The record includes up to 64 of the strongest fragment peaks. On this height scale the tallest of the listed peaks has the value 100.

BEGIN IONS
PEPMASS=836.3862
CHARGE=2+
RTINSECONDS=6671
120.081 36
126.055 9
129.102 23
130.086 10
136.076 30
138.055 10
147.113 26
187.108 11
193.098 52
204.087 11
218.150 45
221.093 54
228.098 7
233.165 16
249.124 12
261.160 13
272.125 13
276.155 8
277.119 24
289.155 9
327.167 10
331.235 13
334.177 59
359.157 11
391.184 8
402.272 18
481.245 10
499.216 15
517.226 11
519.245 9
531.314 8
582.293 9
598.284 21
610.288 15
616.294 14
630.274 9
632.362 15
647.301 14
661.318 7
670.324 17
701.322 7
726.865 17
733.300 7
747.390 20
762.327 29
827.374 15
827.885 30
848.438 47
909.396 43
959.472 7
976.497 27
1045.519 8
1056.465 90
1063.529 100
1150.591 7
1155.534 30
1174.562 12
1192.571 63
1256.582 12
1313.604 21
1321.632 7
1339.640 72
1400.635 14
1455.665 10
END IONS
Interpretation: GDVSGTVFFDQQDEK
Match probability: 0.99
Modifications: none
Chemical formula: C72H106N18O28
Calculated monoisotopic mass: 1670.7424 Da
Mass error: +9.2 ppm
Matched intensity: 34%
Backbone bonds with an ion: 12 of 14
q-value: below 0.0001
From protein: Superoxide dismutase [Cu-Zn] (P82205)
Protein positions: 11-25
Precursor neutral mass: 1670.758 Da
Fragment matches:
y8	1056.47
y7	909.40
imm(F)	120.08
y9	1155.53
y6	762.33
y1	147.11
y1-H2O	129.10
b7-H2O	598.28
y11	1313.60
parent-H2O++	827.37
b6-H2O	499.22
y12	1400.64
y5	647.30
b7	616.29
b3	272.13
y10	1256.58
b4	359.16
b6	517.23
y1-NH3	130.09
y4	519.25
y5-NH3	630.27
y3	391.18
y2	276.16
Likely interfering peptide: GYIFESQTDTEAIAK (2+, m/z 836.92): y2 218.15, b2 221.09, y3 331.24, b3 334.18, y4 402.27, b4 481.25, y5 531.31, b5 610.29, y6 632.36, y7 747.39, y8 848.44, y9 976.50, y10 1063.53, y11 1192.57, y12 1339.64, b13 1455.67

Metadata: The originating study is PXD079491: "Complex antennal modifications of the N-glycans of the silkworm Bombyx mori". The analysed material came from Bombyx mori. The sample: extract: HILIC glycopeptide enrichment, trypsin in-solution digest. Proteolytic enzyme: trypsin. Peptides were fragmented with HCD and the spectra were recorded on Q Exactive HF.